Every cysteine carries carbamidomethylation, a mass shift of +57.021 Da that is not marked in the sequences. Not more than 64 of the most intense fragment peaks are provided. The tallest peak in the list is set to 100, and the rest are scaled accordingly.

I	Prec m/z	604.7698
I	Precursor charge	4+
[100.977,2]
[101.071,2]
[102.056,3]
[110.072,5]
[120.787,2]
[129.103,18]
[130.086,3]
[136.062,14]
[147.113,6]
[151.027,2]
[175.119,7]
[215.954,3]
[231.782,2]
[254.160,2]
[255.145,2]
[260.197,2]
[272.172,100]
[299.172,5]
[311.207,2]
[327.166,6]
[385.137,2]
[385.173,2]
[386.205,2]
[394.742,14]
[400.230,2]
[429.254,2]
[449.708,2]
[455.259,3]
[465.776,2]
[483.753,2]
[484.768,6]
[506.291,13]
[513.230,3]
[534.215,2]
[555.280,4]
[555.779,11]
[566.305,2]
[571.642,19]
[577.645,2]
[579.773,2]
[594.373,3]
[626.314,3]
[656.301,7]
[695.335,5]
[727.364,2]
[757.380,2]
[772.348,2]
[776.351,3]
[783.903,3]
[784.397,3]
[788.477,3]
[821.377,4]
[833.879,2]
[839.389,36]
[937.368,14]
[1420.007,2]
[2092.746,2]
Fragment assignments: no assignments
Likeliest peptide: no peptide assigned
Neutral mass: 2415.050 Da

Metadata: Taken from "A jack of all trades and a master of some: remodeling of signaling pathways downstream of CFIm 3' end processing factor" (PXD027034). The sample originates from Homo sapiens. Urea lysis, reduction and alkylation, Lys-C/trypsin digestion, C18 desalting, TMT 6-plex labelling, IMAC phosphopeptide enrichment; nano-LC C18 90 min gradient, Q Exactive HF, top-10 data-dependent acquisition. Measured on Q Exactive HF.